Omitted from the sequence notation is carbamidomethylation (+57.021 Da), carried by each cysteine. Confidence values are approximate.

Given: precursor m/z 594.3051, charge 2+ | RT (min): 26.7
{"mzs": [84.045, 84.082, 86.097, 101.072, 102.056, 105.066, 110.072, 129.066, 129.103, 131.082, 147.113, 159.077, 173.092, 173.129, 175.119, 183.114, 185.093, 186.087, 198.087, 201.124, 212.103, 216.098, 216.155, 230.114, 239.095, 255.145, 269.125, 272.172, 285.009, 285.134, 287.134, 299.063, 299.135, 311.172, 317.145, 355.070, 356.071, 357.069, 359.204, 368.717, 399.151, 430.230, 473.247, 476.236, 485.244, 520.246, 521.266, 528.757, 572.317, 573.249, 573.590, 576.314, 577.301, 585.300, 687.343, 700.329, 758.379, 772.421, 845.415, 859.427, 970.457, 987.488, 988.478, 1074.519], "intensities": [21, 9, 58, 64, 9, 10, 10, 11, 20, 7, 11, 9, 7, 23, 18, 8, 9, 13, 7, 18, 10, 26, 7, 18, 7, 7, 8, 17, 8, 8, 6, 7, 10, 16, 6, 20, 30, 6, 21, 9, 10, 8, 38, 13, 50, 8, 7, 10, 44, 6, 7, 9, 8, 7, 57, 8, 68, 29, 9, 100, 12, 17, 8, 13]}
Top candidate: LSQTADVNSPR, probability 99%
PTMs: none
Formula: C48H82N16O19
Error: +1.2 ppm
Bonds covered: 10 of 10
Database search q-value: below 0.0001
From protein: Uncharacterized protein (Esi_0147_0082, D7FKS6)
Residues: 333-343
Species: Ectocarpus siliculosus
Measured neutral mass: 1186.596 Da
Order not shown by the fragments: none
Peak labels:
| m/z | ion |
|---|---|
| 84.045 | imm. Q-NH3 |
| 86.097 | imm. L/I |
| 101.072 | imm. Q |
| 173.092 | TA internal |
| 173.129 | a2+ |
| 175.119 | y1+ |
| 183.114 | b2-H2O+ |
| 185.093 | SP internal |
| 198.087 | SQ-H2O internal |
| 201.124 | b2+ |
| 212.103 | QT-H2O internal |
| 216.098 | SQ internal |
| 230.114 | QT internal |
| 255.145 | y2-NH3+ |
| 272.172 | y2+ |
| 299.135 | NSP internal |
| 311.172 | b3-H2O+ |
| 317.145 | SQT internal |
| 359.204 | y3+ |
| 430.230 | b4+ |
| 473.247 | y4+ |
| 485.244 | y9-H2O++ |
| 528.757 | y10-H2O++ |
| 572.317 | y5+ |
| 585.300 | p-H2O++ |
| 687.343 | y6+ |
| 758.379 | y7+ |
| 859.427 | y8+ |
| 970.457 | y9-NH3+ |
| 987.488 | y9+ |
| 1074.519 | y10+ |

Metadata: The sample was obtained from Ectocarpus siliculosus. The proteins had been digested by trypsin. Acquisition: HCD on Q Exactive HF-X.